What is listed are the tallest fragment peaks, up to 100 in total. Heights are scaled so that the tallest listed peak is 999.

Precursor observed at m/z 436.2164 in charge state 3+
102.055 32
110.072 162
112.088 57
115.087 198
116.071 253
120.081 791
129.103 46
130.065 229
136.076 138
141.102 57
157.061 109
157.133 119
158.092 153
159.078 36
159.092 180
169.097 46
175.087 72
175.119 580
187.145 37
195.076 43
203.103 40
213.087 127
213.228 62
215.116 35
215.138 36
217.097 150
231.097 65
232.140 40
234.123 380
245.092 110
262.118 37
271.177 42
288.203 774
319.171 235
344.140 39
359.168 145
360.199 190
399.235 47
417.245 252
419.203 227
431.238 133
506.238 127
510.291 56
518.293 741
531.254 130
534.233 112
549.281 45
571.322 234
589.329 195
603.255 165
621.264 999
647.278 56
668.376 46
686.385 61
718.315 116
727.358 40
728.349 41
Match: SDRFDPATEIR
Probability correct: 99%
Alternatives: nothing close
Modifications: none
Chemical formula: C55H87N17O20
Calculated monoisotopic mass: 1305.6313 Da
Mass error: -3.0 ppm
Precursor neutral mass: 1305.627 Da
Stretches of unproven order: S1-R3
Marked peaks:
- y_1 +R, 175.119
- y_2 +I, 288.203
- y_3 +E, 417.245
- y_4 +T, 518.293
- y_5 +A, 589.329
- y_6 +P, 686.385
- b_3 +SDR, 359.168
- b_4 +F, 506.238
- b_5 +D, 621.264
- b_6 +P, 718.315
- y_1-17, 158.092
- y_2-17, 271.177
- y_3-18, 399.235
- y_5-18, 571.322
- y_6-18, 668.376
- b_5-18, 603.255
- int. PA-28, 141.102
- int. PA, 169.097
- int. TE-28, 203.103
- int. DP, 213.087
- int. TE, 231.097
- int. DRF, 419.203
- int. DRFD, 534.233
- imm. E, 102.055
- imm. R-17, 112.088
- imm. F, 120.081

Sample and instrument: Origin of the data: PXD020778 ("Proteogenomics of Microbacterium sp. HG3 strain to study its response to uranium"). The sample material stems from Microbacterium sp. Recorded for this sample: strain: HG3. Protease used: trypsin. Source instrument: Q Exactive HF.